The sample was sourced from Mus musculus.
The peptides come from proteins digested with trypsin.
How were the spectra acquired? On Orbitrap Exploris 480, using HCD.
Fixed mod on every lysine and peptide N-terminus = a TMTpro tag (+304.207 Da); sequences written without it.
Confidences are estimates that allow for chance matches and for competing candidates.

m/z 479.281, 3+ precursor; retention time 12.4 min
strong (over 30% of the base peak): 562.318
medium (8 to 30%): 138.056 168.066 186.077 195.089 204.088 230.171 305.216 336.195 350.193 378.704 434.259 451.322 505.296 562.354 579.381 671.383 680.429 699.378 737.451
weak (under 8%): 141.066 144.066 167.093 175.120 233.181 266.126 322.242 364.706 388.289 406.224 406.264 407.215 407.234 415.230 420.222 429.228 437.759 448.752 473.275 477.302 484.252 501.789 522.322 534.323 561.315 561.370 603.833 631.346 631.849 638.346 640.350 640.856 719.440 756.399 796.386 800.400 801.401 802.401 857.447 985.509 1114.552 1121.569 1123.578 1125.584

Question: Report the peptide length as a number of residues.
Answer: 8 residues in total.

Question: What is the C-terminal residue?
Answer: The residue is lysine (K).

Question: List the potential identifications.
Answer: EAGHGTQK (prob. 0.99)

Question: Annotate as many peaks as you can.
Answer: 562.318 is b3; 451.322 is y1; 737.451 is y4; 350.193 is b4++; 505.296 is b2; 378.704 is b5++; 579.381 is y2; 434.259 is b1; 680.429 is y3; 305.216 is intact tag; 562.354 is y2-NH3; 671.383 is a4; 195.089 is internal-GH; 699.378 is b4; 167.093 is internal-GH-CO; 473.275 is p-H2O+++; 420.222 is b6-H2O++; 756.399 is b5; 561.370 is y2-H2O; 719.440 is y4-H2O; 484.252 is b7-H2O++; 437.759 is y5++; 429.228 is b6++; 266.126 is internal-AGH; 406.264 is a1; 985.509 is b7; 534.323 is a3; 501.789 is y7++; 857.447 is b6; 477.302 is a2

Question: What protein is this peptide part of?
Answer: Plasma membrane calcium-transporting ATPase 1 (Atp2b1, G5E829), residues 1071 to 1078.

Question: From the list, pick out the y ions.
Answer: y1, y2, y3, y4, y5 and y7.